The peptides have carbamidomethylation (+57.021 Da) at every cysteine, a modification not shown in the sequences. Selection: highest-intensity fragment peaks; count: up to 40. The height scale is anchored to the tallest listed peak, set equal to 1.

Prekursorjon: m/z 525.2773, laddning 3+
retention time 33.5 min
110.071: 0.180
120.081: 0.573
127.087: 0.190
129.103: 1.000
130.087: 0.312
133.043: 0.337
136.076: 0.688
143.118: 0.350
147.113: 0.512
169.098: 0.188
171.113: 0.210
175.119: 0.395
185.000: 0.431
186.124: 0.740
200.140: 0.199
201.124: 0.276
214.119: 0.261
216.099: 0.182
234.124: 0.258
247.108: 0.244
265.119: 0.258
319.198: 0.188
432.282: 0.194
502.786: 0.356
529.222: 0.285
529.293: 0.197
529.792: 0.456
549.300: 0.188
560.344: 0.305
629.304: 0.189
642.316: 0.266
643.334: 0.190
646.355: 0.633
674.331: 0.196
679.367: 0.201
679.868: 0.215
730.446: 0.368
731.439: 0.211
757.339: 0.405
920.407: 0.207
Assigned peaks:
y1 +R 175.12
y5 549.30
y6 +P 646.36
y13^2 679.87
b2 +NT 216.10
Sequences that fit:
#1 NTTQVIGVDPSSTVR [strong]
Chemical formula: C65H112N20O25
Share of listed intensity explained: 12%
Bonds covered: 4 of 14

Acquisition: Experimental condition: organism: Arabidopsis thaliana; strain: Columbia; material: submerged culture medium; genotype: wild type; medium: B5 liquid medium with 1% sucrose; extract: Lys-C/trypsin digest. Proteins were subjected to digestion with trypsin. MS instrument: Q Exactive | fragmentation: HCD.